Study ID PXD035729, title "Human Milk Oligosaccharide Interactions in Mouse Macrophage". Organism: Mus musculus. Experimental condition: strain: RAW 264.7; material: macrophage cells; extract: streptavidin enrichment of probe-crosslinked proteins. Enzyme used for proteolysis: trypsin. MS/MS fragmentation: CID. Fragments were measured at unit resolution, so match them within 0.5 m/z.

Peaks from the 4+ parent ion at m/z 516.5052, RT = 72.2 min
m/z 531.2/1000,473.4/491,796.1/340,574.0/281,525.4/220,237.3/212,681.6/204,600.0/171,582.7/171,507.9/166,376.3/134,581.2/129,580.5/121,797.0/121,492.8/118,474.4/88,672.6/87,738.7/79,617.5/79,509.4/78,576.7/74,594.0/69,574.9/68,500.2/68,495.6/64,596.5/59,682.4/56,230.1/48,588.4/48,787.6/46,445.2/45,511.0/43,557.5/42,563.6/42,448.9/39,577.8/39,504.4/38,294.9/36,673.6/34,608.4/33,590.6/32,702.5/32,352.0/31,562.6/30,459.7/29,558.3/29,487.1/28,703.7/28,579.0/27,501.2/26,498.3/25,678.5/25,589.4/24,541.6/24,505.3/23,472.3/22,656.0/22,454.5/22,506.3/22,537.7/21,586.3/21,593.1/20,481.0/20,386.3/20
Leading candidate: HFHYWFVESQNDPK[+229.1629]
Assignment confidence: 99%
Modifications: a TMT 6/10/11-plex tag on K14; Calculated monoisotopic mass: 2061.9900 Da; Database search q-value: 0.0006; Source protein: Lysosomal protective protein (Ctsa, P16675); Organism: Mus musculus; Neutral mass: 2061.992 Da; Residues the ladder does not order: H1-E8, S9-Q10
Ion assignments: 237.3 y2^2 | 376.3 y1 | 473.4 y2 | 474.4 y2 isotope | 492.8 b11^3 | 531.2 b12^3 | 574.0 b8^2 | 588.4 y3 | 589.4 y3 isotope | 672.6 b10-H2O^2 | 681.6 b10^2 | 702.5 y4 | 796.1 b12^2